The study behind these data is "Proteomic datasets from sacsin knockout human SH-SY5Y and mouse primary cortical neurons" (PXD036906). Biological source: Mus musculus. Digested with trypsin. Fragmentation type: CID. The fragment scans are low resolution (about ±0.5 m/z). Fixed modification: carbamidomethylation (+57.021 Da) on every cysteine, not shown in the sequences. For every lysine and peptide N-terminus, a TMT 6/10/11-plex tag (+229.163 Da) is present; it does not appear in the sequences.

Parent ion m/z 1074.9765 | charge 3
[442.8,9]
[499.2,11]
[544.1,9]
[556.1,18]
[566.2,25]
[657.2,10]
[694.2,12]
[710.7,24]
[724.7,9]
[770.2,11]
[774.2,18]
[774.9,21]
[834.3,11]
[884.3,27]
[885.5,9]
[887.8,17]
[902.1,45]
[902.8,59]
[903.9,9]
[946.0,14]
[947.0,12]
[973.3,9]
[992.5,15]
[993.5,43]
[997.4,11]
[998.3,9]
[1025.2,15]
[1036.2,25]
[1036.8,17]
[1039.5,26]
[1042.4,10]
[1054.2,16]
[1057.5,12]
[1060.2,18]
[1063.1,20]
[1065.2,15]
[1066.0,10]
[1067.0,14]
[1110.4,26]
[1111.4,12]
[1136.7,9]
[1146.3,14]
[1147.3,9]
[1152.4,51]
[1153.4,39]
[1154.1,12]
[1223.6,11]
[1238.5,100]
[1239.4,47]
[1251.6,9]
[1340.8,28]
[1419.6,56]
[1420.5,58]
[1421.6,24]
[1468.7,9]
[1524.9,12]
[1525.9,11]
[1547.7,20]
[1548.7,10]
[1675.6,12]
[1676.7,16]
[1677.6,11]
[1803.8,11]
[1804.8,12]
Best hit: AGPTSAAVLLQPLVQQPAVSPVVLIQGAIR
Probability: 0.99
Lower-ranked matches: -
Modified residues: only the fixed ones | Precursor mass error: +0.3 ppm | Cleavages seen: 14 of 29 | Species: Mus musculus | Precursor neutral mass: 3221.908 Da
What each peak is: b9++ (499.2), y5 (544.1), b4 (556.1), y6 (657.2), y7 (770.2), y15++ (774.2), b8 (884.3), b8 13C (885.5), y17++ (887.8), b16++ (902.8), y19++ (993.5), b9 (997.4), b19++ (1036.2), b10 (1110.4), b10 13C (1111.4), y11 (1152.4), y11 13C (1153.4), b11 (1238.5), b11 13C (1239.4), y12 (1251.6), y14 (1419.6), b29++ (1524.9), y15 or b14 (1547.7), y16 or b15 (1675.6), b16 (1803.8), b16 13C (1804.8)